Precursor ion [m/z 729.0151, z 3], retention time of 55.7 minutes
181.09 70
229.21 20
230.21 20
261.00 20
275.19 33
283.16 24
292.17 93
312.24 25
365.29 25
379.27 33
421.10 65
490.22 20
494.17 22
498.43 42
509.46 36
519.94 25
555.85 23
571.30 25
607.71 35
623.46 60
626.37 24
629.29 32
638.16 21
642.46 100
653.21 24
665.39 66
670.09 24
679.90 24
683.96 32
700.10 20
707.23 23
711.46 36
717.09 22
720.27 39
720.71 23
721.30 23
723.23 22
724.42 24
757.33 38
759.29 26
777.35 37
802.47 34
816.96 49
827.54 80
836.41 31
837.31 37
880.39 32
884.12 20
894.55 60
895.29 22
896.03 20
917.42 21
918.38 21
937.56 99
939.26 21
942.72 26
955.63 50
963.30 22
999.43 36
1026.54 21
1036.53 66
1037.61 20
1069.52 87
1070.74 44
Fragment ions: 629.29 is y4 | 827.54 is y6 | 1069.52 is y8 | 837.31 is y14 2+ | 894.55 is y16 2+ | 963.30 is y17 2+ | 642.46 is y17 3+ | 261.00 is b2 | 880.39 is b9 | 509.46 is b10 2+ | 623.46 is b12 2+ | 679.90 is b13 2+ | 519.94 is b15 3+ | 494.17 is b5-H2O | 571.30 is a6 | 723.23 is prec-H2O 3+
Peptide: PYHGGSAPLHVELPTC[Carbamidomethyl]MYR
Conf.: high, 99%
Precursor error: -0.5 ppm
Protein: Aminoacyl tRNA synthase complex-interacting multifunctional protein 2 (Aimp2, Q8R010)
Species: Mus musculus
Observed mass: 2184.023 Da

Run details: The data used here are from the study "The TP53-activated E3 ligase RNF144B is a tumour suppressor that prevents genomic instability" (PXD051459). Derived from Mus musculus. The sample was digested using trypsin. Instrument: Orbitrap Eclipse, HCD. Expect fragment mass errors of up to 0.5 m/z.